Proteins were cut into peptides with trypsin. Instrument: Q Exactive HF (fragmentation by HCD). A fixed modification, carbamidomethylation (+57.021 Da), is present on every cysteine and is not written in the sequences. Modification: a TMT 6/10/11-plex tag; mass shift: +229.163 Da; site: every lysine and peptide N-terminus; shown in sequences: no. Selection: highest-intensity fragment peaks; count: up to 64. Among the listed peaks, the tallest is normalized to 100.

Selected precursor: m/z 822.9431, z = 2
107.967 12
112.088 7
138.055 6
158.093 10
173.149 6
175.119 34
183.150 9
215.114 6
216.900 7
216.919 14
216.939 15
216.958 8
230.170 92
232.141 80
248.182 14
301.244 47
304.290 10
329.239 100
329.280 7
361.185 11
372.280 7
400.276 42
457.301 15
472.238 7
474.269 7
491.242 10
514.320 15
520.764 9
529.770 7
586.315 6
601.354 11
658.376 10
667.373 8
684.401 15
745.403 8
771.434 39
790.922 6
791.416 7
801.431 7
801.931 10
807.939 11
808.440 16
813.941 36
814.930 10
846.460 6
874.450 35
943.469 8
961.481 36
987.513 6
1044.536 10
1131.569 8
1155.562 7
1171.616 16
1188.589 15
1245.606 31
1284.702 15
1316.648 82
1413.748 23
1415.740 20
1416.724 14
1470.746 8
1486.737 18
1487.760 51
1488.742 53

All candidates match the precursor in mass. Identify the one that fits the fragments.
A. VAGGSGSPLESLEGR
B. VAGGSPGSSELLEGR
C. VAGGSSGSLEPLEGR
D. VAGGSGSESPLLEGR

D
Matched ions (b and y): 21 for A, 18 for B, 19 for C and 25 for D.

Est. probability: 99%
Fragment matches:
| m/z | ion |
|---|---|
| 175.12 | y(1) |
| 232.14 | y(2) |
| 361.19 | y(3) |
| 474.27 | y(4) |
| 684.40 | y(6) |
| 771.43 | y(7) |
| 987.51 | y(9) |
| 1044.54 | y(10) |
| 1131.57 | y(11) |
| 1188.59 | y(12) |
| 1245.61 | y(13) |
| 1316.65 | y(14) |
| 329.24 | b(1) |
| 400.28 | b(2) |
| 457.30 | b(3) |
| 514.32 | b(4) |
| 601.35 | b(5) |
| 658.38 | b(6) |
| 745.40 | b(7) |
| 874.45 | b(8) |
| 961.48 | b(9) |
| 1171.62 | b(11) |
| 1284.70 | b(12) |
| 1413.75 | b(13) |
| 1470.75 | b(14) |
| 158.09 | y(1)-NH3 |
| 215.11 | y(2)-NH3 |
| 667.37 | y(6)-NH3 |
| 943.47 | b(9)-H2O |
| 301.24 | a(1) |
| 372.28 | a(2) |
| 813.94 | parent-H2O^2 |
| 112.09 | immonium R-NH3 |
| 230.17 | whole tag |